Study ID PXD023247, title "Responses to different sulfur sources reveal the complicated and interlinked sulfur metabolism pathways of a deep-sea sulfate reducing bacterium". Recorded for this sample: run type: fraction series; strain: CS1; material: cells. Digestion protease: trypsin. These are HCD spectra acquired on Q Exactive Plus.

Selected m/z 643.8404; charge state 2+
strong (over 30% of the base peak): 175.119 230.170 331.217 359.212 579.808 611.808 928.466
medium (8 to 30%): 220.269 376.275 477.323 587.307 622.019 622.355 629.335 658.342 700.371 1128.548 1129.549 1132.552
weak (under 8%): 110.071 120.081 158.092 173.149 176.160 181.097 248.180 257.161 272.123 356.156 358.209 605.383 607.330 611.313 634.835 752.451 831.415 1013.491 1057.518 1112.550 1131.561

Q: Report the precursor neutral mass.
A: A neutral mass of 1285.666 Da follows from (m/z − 1.00728) × 2.

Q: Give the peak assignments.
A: 175.119 y1 +R; 629.335 y6; 700.371 y7 +A; 831.415 y8 +M; 928.466 y9 +P; 359.212 b1 +(+229.16)-E; 587.307 b3 +PM; 658.342 b4 +A; 1013.491 b8; 1112.550 b9 +V; 158.092 y1-17; 257.161 y2-17; 331.217 a1; 634.835 prec-18(2+); 356.156 int(PGSN); 230.170 whole tag

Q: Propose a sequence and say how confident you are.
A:
  (+229.16)-EPMAPGSNVR	99%

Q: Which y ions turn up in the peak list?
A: y1, y6, y7, y8 and y9.